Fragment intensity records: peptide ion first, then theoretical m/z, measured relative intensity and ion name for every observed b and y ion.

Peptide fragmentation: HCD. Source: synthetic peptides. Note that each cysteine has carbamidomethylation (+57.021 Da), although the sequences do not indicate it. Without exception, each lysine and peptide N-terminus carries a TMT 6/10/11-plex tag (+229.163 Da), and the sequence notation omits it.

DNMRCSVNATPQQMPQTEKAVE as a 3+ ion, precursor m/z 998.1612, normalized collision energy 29
345.197 ... 21% b1
565.816 ... 21% y8++
603.781 ... 21% b8++
639.300 ... 21% b9++
675.424 ... 16% y4
689.824 ... 63% b10++
802.380 ... 37% b12++
804.466 ... 11% y5
807.922 ... 16% y12++
866.409 ... 68% b13++
905.514 ... 21% y6
931.929 ... 32% b14++
1033.573 ... 5% y7
1130.625 ... 100% y8
1261.666 ... 16% y9
1378.641 ... 26% b10
1389.724 ... 5% y10
1614.836 ... 5% y12

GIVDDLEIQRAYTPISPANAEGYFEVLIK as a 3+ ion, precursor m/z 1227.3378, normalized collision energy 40
287.192 ... 34% b1
376.276 ... 100% y1
400.276 ... 34% b2
489.360 ... 40% y2
499.344 ... 15% b3
602.444 ... 36% y3
614.371 ... 35% b4
684.888 ... 7% b10++
701.512 ... 17% y4
720.406 ... 8% b11++
729.398 ... 53% b5
842.482 ... 18% b6
852.462 ... 10% b13++
900.988 ... 8% b14++
957.530 ... 15% b15++
971.525 ... 37% b7
977.623 ... 13% y6
1001.046 ... 18% b16++
1084.609 ... 13% b8
1212.667 ... 14% b9
1397.788 ... 16% y10

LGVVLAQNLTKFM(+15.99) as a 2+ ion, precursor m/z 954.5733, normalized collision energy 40
166.053 ... 1% y1
313.122 ... 1% y2
343.254 ... 38% b1
400.276 ... 69% b2
499.344 ... 100% b3
598.413 ... 83% b4
670.380 ... 2% y3
711.497 ... 50% b5
771.427 ... 3% y4
782.534 ... 31% b6
798.516 ... 11% b11++
872.050 ... 2% b12++
884.511 ... 1% y5
910.592 ... 18% b7
1024.635 ... 21% b8
1137.719 ... 11% b9
1197.650 ... 1% y8
1238.767 ... 7% b10

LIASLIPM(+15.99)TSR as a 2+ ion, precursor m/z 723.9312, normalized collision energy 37
175.119 ... 26% y1
262.151 ... 15% y2
343.254 ... 100% b1
363.199 ... 10% y3
456.338 ... 52% b2
527.375 ... 31% b3
607.287 ... 11% y5
614.407 ... 36% b4
720.371 ... 3% y6
727.492 ... 70% b5
833.455 ... 3% y7
840.576 ... 78% b6
920.487 ... 6% y8
991.524 ... 13% y9
1104.608 ... 12% y10
1272.744 ... 2% b10

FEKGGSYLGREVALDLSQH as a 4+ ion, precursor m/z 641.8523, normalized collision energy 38
156.077 ... 100% y1
284.135 ... 2% y2
371.167 ... 3% y3
377.239 ... 3% b1
432.273 ... 3% b3++
484.251 ... 3% y4
506.281 ... 3% b2
518.633 ... 5% b10+++
532.811 ... 5% b6++
561.647 ... 1% b11+++
594.670 ... 2% b12+++
614.342 ... 9% b7++
618.349 ... 11% b13+++
656.044 ... 5% b14+++
670.884 ... 5% b8++
694.386 ... 91% b15+++
699.395 ... 4% b9++
732.081 ... 9% b16+++
761.091 ... 11% b17+++
803.777 ... 4% b18+++
891.501 ... 3% b12++
927.020 ... 5% b13++
983.562 ... 2% b14++
1041.075 ... 12% b15++
1097.617 ... 2% b16++
1141.133 ... 2% b17++

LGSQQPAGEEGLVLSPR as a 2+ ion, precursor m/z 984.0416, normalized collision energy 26
175.119 ... 6% y1
272.172 ... 22% y2
343.254 ... 42% b1
359.204 ... 23% y3
400.276 ... 14% b2
472.288 ... 14% y4
487.308 ... 17% b3
571.356 ... 10% y5
612.833 ... 2% y12++
615.366 ... 33% b4
684.440 ... 2% y6
741.462 ... 33% y7
743.425 ... 100% b5
812.918 ... 2% y16++
840.478 ... 3% b6
870.504 ... 19% y8
911.515 ... 12% b7
968.536 ... 5% b8
1056.568 ... 10% y10
1097.579 ... 13% b9
1127.605 ... 4% y11
1224.658 ... 59% y12
1226.621 ... 13% b10
1283.643 ... 4% b11
1352.717 ... 10% y13
1396.727 ... 6% b12
1495.795 ... 7% b13
1567.807 ... 4% y15
1608.879 ... 7% b14
1624.829 ... 14% y16
1695.911 ... 6% b15
1792.964 ... 1% b16